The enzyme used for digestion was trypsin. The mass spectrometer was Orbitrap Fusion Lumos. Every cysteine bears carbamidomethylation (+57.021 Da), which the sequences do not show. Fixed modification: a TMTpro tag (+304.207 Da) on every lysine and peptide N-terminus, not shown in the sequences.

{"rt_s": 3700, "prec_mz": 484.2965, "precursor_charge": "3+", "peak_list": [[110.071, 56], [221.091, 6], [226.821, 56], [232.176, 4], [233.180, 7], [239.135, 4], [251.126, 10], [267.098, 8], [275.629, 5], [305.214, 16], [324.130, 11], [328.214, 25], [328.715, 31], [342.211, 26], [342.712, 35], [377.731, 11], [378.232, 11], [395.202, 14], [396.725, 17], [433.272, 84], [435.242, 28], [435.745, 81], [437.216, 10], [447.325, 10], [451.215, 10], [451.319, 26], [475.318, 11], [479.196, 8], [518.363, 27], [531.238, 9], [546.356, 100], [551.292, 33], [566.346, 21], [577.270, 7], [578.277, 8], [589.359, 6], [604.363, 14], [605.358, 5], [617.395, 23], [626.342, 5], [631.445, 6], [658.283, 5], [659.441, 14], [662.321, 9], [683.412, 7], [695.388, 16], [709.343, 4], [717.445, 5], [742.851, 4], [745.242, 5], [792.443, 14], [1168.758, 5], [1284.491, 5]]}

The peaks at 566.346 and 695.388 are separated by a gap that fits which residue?
The gap is 129.042, which matches glutamate (E), residue mass 129.043.

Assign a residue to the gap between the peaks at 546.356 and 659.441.
Between the peaks lies a gap of 113.085, matching leucine or isoleucine (L/I), for which the residue mass is 113.084.

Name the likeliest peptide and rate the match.
AGLLPEDK, near certain, 99%

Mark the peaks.
546.356: b3
433.272: b2
518.363: a3
451.319: y1
566.346: y2
396.725: y4²⁺
695.388: y3
305.214: cleaved tag
659.441: b4
792.443: y4
631.445: a4

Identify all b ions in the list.
b2, b3 and b4.

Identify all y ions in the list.
y1, y2, y3 and y4.

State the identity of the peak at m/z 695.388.
The annotation at m/z 695.388 is y3, which stands for the last 3 residues (EDK), charge 1+.

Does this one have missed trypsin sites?
Missed sites: 0.